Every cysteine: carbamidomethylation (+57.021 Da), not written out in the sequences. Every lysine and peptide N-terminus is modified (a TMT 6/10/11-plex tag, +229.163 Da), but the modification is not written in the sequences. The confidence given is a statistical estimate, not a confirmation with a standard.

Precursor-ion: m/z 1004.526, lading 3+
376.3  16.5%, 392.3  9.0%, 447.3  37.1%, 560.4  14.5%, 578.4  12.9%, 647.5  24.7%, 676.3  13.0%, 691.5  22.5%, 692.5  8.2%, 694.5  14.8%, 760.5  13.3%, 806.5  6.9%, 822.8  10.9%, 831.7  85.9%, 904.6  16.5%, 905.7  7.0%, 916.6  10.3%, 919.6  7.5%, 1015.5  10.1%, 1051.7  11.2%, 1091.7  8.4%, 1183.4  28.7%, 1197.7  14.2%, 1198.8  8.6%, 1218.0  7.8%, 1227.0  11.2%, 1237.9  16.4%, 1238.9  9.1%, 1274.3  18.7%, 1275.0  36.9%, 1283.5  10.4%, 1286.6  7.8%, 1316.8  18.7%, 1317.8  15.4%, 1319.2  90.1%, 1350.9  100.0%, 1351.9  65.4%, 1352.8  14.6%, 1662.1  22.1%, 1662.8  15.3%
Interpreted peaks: y1 at 376.3, y2 at 447.3, y3 at 560.4, y4 at 647.5, y5 at 760.5, y13 2+ at 831.7, b4 at 694.5, b6 at 904.6, b7 at 1051.7, b10 at 1350.9, b19 2+ at 1183.4, b20 2+ at 1227.0, b21 2+ at 1283.5, b21-H2O 2+ at 1274.3, b6 isotope at 905.7, b10 isotope at 1351.9
Likeliest peptide: YLSTPLFADIPADMNDEELSIAK (highly likely, 90%)
PTMs: only the fixed ones
Theoretical neutral mass: 3010.5615 Da
Bonds covered: 9 of 22
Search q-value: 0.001
Taxon: Pelagomonas calceolata
Measured neutral mass: 3010.556 Da

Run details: The sample was prepared from Pelagomonas calceolata. Sample details: strain: CCMP1756; material: cells; medium: Aquil synthetic seawater; mixed conditions: iron replete, deplete and resupply at high and low light, day and night, plus pooled reference; fraction: 10. The protease here was trypsin. Spectra were acquired by CID fragmentation; the instrument was LTQ Orbitrap Velos. MS2 resolution: low (0.5 m/z tolerance).